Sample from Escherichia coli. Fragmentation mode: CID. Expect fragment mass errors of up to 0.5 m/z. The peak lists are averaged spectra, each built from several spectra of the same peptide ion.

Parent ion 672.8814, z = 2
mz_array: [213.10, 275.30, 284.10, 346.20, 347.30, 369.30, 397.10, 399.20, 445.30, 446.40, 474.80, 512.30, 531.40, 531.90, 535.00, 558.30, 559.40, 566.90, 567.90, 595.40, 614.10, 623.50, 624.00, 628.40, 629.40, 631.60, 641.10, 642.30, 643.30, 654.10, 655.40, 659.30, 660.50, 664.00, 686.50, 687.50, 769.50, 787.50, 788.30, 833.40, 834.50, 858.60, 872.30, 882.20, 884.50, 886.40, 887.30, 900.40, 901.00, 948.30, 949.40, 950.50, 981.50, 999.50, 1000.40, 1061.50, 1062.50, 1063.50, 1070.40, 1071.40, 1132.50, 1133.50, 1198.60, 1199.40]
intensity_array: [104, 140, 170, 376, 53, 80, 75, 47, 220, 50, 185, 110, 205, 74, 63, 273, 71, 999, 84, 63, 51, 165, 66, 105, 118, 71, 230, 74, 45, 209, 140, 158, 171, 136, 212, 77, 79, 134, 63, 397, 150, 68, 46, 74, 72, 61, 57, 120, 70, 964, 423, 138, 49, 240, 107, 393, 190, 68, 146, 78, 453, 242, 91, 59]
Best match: VLALDM(+15.99)GALVAGAK
Confidence in the match: secure, 99%
PTMs: oxidation on M6; Calculated mass: 1343.7483 Da; Share of listed intensity explained: 78%; Protein match: Chaperone protein ClpB (clpB, P63284); Residues: 237-250; Species: Escherichia coli; Residues the ladder does not order: G12-A13
Fragment matches:
- 275.30: y3
- 346.20: y4
- 445.30: y5
- 558.30: y6
- 629.40: y7
- 686.50: y8
- 833.40: y9
- 948.30: y10
- 474.80: y10^2+
- 1061.50: y11
- 531.40: y11^2+
- 1132.50: y12
- 566.90: y12^2+
- 623.50: y13^2+
- 213.10: b2
- 284.10: b3
- 397.10: b4
- 512.30: b5
- 659.30: b6
- 787.50: b8
- 900.40: b9
- 999.50: b10
- 1070.40: b11
- 1198.60: b13
- 981.50: b10-H2O
- 369.30: a4
- 664.00: precursor-H2O^2+
- 446.40: y5 13C
- 559.40: y6 13C
- 687.50: y8 13C
- 834.50: y9 13C
- 949.40: y10 13C
- 1000.40: b10 13C
- 1062.50: y11 13C
- 1071.40: b11 13C
- 1133.50: y12 13C
- 1199.40: b13 13C